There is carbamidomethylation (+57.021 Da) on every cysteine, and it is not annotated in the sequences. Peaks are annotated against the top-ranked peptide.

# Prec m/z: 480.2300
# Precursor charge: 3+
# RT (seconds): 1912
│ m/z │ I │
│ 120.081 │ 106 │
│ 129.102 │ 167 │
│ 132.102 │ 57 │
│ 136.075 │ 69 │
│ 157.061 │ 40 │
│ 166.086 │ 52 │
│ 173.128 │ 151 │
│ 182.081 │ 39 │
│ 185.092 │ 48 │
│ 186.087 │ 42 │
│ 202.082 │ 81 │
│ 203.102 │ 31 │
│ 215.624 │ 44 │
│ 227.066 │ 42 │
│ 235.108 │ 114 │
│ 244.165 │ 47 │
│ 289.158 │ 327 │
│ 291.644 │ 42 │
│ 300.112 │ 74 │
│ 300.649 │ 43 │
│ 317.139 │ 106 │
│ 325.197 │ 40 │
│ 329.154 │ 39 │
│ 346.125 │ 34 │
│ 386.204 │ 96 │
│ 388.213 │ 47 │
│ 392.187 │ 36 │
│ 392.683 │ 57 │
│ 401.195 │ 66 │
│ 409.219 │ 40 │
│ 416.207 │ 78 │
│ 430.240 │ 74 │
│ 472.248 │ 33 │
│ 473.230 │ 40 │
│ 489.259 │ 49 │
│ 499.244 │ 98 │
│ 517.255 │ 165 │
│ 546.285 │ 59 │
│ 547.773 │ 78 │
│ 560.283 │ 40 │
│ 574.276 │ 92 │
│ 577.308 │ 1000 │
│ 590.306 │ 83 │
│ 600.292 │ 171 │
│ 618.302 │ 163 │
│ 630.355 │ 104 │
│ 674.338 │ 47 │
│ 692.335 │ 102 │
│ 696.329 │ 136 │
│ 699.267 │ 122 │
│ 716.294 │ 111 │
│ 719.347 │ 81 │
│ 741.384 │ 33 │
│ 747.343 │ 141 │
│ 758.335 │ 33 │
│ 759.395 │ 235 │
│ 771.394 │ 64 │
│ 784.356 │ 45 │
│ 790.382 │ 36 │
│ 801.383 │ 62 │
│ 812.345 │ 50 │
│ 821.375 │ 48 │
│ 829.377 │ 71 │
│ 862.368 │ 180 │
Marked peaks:
y1 +F 166.09
y3 +RS 409.22
y5 +PA 577.31
y5++ 289.16
y6 +D 692.34
y7 +E 821.38
b2 +CR 317.14
b3 +V 416.21
b4 +T 517.26
b5 +T 618.30
b6 +E 747.34
b7 +D 862.37
y2-H2O 235.11
y5-NH3 560.28
b2-NH3 300.11
b4-H2O 499.24
b5-H2O 600.29
b5-H2O++ 300.65
a3 388.21
a4 489.26
a5 590.31
a6 719.35
internal TT-H2O 185.09
internal TT 203.10
internal PAR 325.20
internal TED 346.13
imm(F) 120.08
Potential peptides:
  CRVTTEDPARSF | 99%
Bond coverage: 8 of 11; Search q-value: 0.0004; Protein: Pyruvate carboxylase, mitochondrial (PC, P11498); Position in protein: 376-387; Residues whose order the peaks leave open: C1-R2, P8-A9, R10-S11

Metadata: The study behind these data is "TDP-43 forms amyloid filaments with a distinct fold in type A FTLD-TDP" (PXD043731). The specimen is from Homo sapiens. Peptides were generated by digestion with chymotrypsin. These are HCD spectra acquired on Orbitrap Eclipse.